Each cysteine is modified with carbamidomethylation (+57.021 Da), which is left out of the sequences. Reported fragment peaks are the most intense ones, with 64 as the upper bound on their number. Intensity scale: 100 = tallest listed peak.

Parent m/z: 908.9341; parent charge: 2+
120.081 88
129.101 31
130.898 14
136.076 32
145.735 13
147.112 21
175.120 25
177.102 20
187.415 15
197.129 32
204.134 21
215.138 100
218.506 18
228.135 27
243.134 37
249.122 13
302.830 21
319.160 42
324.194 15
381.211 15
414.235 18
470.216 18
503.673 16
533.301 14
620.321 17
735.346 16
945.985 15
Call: EIVGFGGTASYDSTLN[+0.9840]GK
How sure: 0.90
Not ruled out: none found
Mods: deamidation on N16
Calculated mass: 1815.8527 Da
Mass error: +0.5 ppm
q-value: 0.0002
Protein's organism: Proteus mirabilis
Measured neutral mass: 1815.854 Da
Order not fixed by the main ion series: E1-I2, V3-Y11, S13-L15
Explained peaks:
120.081 88 Imm-F
129.101 31 y1-H2O
130.898 14 unassigned
136.076 32 Imm-Y
145.735 13 unassigned
147.112 21 y1
175.120 25 unassigned
177.102 20 unassigned
187.415 15 unassigned
197.129 32 unassigned
204.134 21 y2
215.138 100 a2
218.506 18 unassigned
228.135 27 unassigned
243.134 37 b2
249.122 13 unassigned
302.830 21 unassigned
319.160 42 y3
324.194 15 b3-H2O
381.211 15 b4-H2O
414.235 18 y4-H2O
470.216 18 unassigned
503.673 16 unassigned
533.301 14 unassigned
620.321 17 y6
735.346 16 y7
945.985 15 unassigned

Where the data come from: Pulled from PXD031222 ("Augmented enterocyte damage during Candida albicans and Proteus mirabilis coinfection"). The study's record names Candida albicans and Proteus mirabilis HI4320. Conditions of this sample: strain: HI4320; medium: KBM cell culture medium; treatment: none (unconditioned medium); time: 5 h. The protein sample was treated with trypsin for digestion. Recorded on Q Exactive HF.